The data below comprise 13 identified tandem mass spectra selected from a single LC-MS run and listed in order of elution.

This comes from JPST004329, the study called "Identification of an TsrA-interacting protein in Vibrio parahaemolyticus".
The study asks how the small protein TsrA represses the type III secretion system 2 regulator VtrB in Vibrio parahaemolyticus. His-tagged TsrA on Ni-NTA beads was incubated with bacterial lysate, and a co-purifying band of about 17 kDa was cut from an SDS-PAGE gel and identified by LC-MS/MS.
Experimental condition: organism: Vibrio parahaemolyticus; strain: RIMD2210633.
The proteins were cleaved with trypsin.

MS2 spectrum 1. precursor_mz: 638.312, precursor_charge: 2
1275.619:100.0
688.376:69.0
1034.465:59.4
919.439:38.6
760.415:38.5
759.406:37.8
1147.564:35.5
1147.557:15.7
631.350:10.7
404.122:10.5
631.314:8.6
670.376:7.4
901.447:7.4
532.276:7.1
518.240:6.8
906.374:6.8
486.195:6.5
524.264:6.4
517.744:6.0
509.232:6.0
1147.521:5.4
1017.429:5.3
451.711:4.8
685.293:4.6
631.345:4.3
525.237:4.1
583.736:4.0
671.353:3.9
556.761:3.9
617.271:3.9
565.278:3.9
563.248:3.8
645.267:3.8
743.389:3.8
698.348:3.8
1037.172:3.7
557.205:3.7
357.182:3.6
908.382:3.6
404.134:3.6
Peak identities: y4 = 532.276 | y5 = 631.350 | y6 = 688.376 | y7 = 759.406 | y8 = 919.439 | y9 = 1034.465 | y9++ = 517.744 | y10 = 1147.557 | b4 = 357.182 | b7 = 645.267 | y6-H2O = 670.376 | y6-NH3 = 671.353 | y8-H2O = 901.447 | y8-NH3++ = 451.711 | y9-NH3 = 1017.429 | y9-NH3++ = 509.232 | y10-H2O++ = 565.278 | a7 = 617.271 | prec = 1275.619 | internal DC[Carbamidomethyl]AG = 404.122
Peptide candidates:
  GALDC[Carbamidomethyl]AGVNDRK [0.99]
Modifications: carbamidomethylation on C5; Chemical formula: C50H86N18O19S; Backbone bonds with an ion: 7 of 11

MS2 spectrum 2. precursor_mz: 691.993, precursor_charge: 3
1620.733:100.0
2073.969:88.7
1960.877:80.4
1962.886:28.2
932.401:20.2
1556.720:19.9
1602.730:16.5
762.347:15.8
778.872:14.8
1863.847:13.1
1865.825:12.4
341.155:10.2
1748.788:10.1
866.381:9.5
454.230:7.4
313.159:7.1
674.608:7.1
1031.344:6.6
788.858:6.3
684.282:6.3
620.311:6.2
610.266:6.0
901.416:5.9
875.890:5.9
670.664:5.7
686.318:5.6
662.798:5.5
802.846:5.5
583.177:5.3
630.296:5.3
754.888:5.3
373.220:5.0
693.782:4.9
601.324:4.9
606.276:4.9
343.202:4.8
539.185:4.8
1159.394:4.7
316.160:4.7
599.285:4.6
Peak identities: y13++ = 762.347 | y14 = 1620.733 | y15 = 1748.788 | y16 = 1863.847 | y16++ = 932.401 | y17 = 1960.877 | b4 = 454.230 | y14-H2O = 1602.730 | y15-NH3++ = 866.381 | b6-H2O = 620.311 | prec-NH3+++ = 686.318 | prec = 2073.969
Peptide candidates:
  IPDQPSLDGNTVDM[Oxidation]DRER [0.90]
Modifications: oxidation on M14; Chemical formula: C83H136N26O34S; Backbone bonds with an ion: 5 of 17

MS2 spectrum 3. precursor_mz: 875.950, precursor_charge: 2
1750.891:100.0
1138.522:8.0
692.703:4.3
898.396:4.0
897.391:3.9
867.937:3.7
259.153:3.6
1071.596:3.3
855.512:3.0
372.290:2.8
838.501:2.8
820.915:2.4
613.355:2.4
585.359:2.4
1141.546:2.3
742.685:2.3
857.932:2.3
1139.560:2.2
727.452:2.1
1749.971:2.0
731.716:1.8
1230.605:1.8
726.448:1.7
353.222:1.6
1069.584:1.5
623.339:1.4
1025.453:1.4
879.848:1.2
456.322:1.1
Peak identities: y8 = 897.391 | y9 = 1025.453 | y10 = 1138.522 | b5 = 613.355 | b9 = 1069.584 | b3-H2O = 353.222 | a5 = 585.359 | prec = 1750.891 | y8 13C = 898.396
Peptide candidates:
  LKELEIQSQDGTFDK [0.90]
Modifications: none; Chemical formula: C76H123N19O28; Backbone bonds with an ion: 4 of 14

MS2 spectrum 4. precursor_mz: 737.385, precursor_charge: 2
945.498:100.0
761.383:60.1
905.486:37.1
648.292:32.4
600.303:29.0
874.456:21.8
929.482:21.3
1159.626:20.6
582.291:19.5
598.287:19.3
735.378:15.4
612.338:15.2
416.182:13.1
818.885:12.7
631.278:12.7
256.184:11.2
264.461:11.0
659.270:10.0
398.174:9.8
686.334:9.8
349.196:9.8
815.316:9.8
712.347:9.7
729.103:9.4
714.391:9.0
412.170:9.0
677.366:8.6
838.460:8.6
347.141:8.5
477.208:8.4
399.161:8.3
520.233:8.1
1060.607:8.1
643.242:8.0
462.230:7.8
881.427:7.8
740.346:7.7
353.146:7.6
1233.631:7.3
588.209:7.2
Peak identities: y5 = 462.230 | y7 = 648.292 | y8 = 761.383 | y9 = 874.456 | y10 = 945.498 | y12 = 1159.626 | b4 = 416.182 | b6 = 600.303 | y7-NH3 = 631.278 | b4-H2O = 398.174 | b6-H2O = 582.291
Peptide candidates:
  EGQTLAIIGENGSGK [0.99]
Modifications: none; Chemical formula: C61H104N18O24; Backbone bonds with an ion: 7 of 14

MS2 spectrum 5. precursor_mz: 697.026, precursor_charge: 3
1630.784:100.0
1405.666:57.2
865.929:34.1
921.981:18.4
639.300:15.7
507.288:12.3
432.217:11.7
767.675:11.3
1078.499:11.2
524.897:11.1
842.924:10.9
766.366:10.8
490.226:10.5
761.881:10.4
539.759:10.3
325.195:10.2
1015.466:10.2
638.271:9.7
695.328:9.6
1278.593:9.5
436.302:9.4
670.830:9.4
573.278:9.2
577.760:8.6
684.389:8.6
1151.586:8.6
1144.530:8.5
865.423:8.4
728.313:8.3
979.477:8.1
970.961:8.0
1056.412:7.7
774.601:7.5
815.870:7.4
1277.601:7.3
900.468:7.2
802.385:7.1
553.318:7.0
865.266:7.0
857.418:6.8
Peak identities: y6 = 684.389 | b9++ = 490.226 | b10 = 1078.499 | b10++ = 539.759 | b12 = 1277.601 | b12++ = 639.300 | b13 = 1405.666 | b15 = 1630.784 | b16++ = 865.423 | b17++ = 921.981 | b18++ = 979.477 | b6-H2O = 573.278 | b18-NH3++ = 970.961
Peptide candidates:
  VYAGAEHNHVAQQPQVLDI [0.90]
Modifications: none; Chemical formula: C92H141N27O29; Backbone bonds with an ion: 8 of 18

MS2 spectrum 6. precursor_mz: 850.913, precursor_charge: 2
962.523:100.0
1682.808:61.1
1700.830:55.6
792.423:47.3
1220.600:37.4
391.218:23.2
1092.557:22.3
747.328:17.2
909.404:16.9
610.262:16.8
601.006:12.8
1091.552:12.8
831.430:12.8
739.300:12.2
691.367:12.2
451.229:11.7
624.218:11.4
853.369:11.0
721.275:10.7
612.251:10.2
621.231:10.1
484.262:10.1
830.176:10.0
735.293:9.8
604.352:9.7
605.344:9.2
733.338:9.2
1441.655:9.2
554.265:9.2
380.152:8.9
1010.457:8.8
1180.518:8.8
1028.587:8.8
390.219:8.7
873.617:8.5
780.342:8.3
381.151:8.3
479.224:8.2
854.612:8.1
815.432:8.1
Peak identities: y5 = 604.352 | y6 = 691.367 | y7 = 792.423 | y9 = 962.523 | y10 = 1091.552 | y11 = 1220.600 | b5 = 610.262 | b6 = 739.300 | b8 = 909.404 | b9 = 1010.457 | y8-H2O = 831.430 | b6-H2O = 721.275 | b11-H2O = 1180.518 | prec = 1700.830
Peptide candidates:
  MVSYEEIGTSTIQSR [0.90]
Modifications: none; Chemical formula: C71H117N19O27S; Backbone bonds with an ion: 6 of 14

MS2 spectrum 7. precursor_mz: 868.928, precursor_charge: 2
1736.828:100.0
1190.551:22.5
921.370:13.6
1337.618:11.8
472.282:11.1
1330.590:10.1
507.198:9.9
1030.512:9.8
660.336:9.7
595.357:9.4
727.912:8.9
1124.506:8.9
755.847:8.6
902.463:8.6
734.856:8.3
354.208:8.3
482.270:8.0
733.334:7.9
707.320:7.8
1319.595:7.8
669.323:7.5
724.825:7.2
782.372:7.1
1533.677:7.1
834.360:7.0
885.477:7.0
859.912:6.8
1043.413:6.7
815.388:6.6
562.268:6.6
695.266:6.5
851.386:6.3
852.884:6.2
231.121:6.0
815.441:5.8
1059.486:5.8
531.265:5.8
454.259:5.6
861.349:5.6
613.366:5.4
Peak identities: y6 = 660.336 | y8 = 902.463 | y9 = 1030.512 | y10 = 1190.551 | y11 = 1337.618 | y11++ = 669.323 | y12++ = 733.334 | b6 = 707.320 | b13 = 1533.677 | y11-H2O = 1319.595 | y12-NH3++ = 724.825 | b9-H2O = 1059.486 | prec-H2O++ = 859.912 | prec = 1736.828
Peptide candidates:
  ASLQFC[Carbamidomethyl]QELVNDQGK [0.99]
Modifications: carbamidomethylation on C6; Chemical formula: C73H117N21O26S; Backbone bonds with an ion: 7 of 14

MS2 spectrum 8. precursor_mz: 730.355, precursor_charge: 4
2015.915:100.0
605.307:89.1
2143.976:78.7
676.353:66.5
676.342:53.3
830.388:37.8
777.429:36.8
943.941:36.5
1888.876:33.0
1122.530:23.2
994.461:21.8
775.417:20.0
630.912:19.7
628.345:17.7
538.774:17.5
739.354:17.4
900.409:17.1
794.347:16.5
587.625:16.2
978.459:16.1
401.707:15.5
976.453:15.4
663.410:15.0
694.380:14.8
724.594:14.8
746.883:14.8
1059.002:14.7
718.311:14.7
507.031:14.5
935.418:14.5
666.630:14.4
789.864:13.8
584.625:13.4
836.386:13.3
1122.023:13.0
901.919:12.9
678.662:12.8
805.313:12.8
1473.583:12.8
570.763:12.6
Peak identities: y5 = 605.307 | y6 = 676.342 | y7 = 775.417 | b6 = 830.388 | b8++ = 538.774 | b13++ = 836.386 | b14++ = 900.409 | b15++ = 943.941 | b16 = 2015.915 | b17 = 2143.976 | b18++ = 1122.023 | y14-H2O++ = 789.864 | b15-NH3++ = 935.418 | b18++ 13C = 1122.530
Peptide candidates:
  MRHYEIVFM[Oxidation]VHPDQSEQVAGMIER [0.90]
Modifications: oxidation on M9; Chemical formula: C126H196N36O38S3; Backbone bonds with an ion: 9 of 23

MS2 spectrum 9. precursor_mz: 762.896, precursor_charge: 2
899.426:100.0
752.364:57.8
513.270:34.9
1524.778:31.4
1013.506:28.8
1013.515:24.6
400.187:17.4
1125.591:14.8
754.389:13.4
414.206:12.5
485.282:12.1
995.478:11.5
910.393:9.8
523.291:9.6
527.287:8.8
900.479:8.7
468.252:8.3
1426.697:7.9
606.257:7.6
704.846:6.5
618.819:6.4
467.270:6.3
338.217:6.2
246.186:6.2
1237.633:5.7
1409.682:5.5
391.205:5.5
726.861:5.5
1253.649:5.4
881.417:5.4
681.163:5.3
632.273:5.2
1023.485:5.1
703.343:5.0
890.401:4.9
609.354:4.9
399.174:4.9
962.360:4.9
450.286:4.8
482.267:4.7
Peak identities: y2 = 246.186 | y5 = 523.291 | y7 = 752.364 | y8 = 899.426 | y10 = 1125.591 | y11 = 1253.649 | b4 = 400.187 | b5 = 513.270 | y8-H2O = 881.417 | y9-NH3 = 995.478 | y11-NH3++ = 618.819 | y13-NH3++ = 704.846 | prec-NH3++ = 754.389 | prec = 1524.778
Peptide candidates:
  VGDQIIFNDGYGVK [0.90]
Modifications: none; Chemical formula: C69H105N17O22; Backbone bonds with an ion: 7 of 13

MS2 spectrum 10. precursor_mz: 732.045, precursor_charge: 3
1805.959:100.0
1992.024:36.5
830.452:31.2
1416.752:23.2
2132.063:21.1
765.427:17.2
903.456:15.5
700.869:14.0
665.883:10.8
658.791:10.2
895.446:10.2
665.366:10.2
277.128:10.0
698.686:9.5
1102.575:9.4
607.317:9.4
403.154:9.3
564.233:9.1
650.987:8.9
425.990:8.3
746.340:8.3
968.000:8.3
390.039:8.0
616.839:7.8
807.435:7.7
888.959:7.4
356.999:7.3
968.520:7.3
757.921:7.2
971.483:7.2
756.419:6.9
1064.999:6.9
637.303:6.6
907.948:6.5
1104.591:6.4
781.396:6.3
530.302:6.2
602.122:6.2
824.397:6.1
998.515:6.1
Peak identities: y7 = 765.427 | y12++ = 665.366 | y13 = 1416.752 | y16 = 1805.959 | y17++ = 968.000 | y18 = 1992.024 | y11-NH3++ = 607.317 | y14-H2O++ = 756.419
Peptide candidates:
  TTGEFEISVQLHSEVFATAK [0.90]
Modifications: none; Chemical formula: C98H152N24O33; Backbone bonds with an ion: 6 of 19

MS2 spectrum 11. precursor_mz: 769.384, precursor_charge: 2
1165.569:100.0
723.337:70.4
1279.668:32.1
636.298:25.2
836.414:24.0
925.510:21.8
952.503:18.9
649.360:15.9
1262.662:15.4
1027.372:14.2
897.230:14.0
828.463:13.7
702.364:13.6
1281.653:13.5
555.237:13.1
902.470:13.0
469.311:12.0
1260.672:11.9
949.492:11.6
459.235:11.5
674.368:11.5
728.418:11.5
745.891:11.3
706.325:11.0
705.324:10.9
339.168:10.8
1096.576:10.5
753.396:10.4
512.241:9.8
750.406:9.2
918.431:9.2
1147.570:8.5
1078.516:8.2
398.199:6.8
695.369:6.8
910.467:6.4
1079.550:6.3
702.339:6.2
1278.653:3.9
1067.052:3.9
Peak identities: y5 = 636.298 | y6 = 723.337 | y7 = 836.414 | y8 = 949.492 | y10 = 1165.569 | y11 = 1278.653 | b6 = 702.339 | b8 = 902.470 | y6-H2O = 705.324 | y10-H2O = 1147.570
Peptide candidates:
  MQLSEILSLDC[Carbamidomethyl]TK [0.99]
Modifications: carbamidomethylation on C11; Chemical formula: C64H112N16O23S2; Backbone bonds with an ion: 6 of 12

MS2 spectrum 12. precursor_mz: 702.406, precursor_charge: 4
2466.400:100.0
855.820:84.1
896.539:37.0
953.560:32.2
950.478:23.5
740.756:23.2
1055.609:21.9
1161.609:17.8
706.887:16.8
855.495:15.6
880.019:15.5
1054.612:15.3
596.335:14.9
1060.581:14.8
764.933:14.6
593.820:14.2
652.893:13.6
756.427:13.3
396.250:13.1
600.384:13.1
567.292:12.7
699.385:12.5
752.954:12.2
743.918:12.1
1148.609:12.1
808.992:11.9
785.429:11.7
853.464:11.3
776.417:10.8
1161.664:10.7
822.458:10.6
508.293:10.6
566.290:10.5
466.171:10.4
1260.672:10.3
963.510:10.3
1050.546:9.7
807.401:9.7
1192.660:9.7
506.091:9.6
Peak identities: y5 = 600.384 | y9 = 896.539 | y10 = 953.560 | y11 = 1054.612 | y12++ = 596.335 | y13++ = 652.893 | y24+++ = 822.458 | y25+++ = 855.495
Peptide candidates:
  ELVLDIDHNAALVVIHTGPGAAQLIAR [0.90]
Modifications: none; Chemical formula: C125H208N36O37; Backbone bonds with an ion: 8 of 26

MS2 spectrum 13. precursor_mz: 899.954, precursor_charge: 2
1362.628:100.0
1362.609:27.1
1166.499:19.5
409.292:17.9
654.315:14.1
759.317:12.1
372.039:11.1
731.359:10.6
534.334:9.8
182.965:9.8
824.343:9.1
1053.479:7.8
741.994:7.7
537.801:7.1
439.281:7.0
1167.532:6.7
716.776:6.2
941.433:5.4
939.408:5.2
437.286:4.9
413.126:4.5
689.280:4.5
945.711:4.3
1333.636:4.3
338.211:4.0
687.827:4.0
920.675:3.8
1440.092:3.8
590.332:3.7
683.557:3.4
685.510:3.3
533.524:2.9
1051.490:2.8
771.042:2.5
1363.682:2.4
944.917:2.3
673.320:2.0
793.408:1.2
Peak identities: y9 = 1051.490 | y10 = 1166.499 | y12 = 1362.628 | y13++ = 731.359 | b3 = 338.211 | b4 = 437.286 | b5 = 534.334 | y12-NH3++ = 673.320 | internal PVDLND = 654.315
Peptide candidates:
  [Gln->pyro-Glu]-QILVPVDLNDQGFSDR [0.90]
Modifications: cyclisation to pyroglutamate on the N-terminus; Chemical formula: C79H123N21O27; Backbone bonds with an ion: 5 of 15